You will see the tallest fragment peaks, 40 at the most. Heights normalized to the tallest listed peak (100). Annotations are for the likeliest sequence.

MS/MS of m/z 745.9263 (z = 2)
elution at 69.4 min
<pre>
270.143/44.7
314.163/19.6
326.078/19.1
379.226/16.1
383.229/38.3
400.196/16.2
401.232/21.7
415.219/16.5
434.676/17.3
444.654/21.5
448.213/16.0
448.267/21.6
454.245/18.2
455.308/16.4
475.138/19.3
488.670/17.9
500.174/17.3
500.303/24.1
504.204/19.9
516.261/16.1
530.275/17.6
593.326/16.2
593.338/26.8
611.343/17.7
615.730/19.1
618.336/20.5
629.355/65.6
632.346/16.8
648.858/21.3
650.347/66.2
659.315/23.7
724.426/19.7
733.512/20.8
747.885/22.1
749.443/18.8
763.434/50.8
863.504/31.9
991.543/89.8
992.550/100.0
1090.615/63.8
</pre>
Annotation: 593.326 -> y5; 650.347 -> y6; 763.434 -> y7; 991.543 -> y9; 1090.615 -> y10; 401.232 -> b4; 500.303 -> b5; 629.355 -> b6; 632.346 -> y6-H2O; 593.338 -> y11-H2O++; 270.143 -> b3-H2O; 383.229 -> b4-H2O; 611.343 -> b6-H2O; 992.550 -> y9 isotope
Assignment: VSTLVEVLGGEFLK, probable
Modifications: none; Formula: C69H115N15O21; Monoisotopic mass: 1489.8392 Da; Explained intensity: 56%; Bonds covered: 6 of 13; Protein: Importin subunit beta-1 (KPNB1, Q14974); Position in protein: 632-645; Protein's organism: Homo sapiens; Precursor neutral mass: 1489.838 Da; Cleavage: one end was not made by the enzyme

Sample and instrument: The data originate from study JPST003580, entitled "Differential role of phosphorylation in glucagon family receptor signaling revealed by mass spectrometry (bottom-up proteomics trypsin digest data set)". The biological material was derived from Homo sapiens. Sample details: strain: FreeStyle 293-F; material: cells; treatment: glucagon (1-29); dose: 1 µM; time: 10 min. Protein cleavage by trypsin.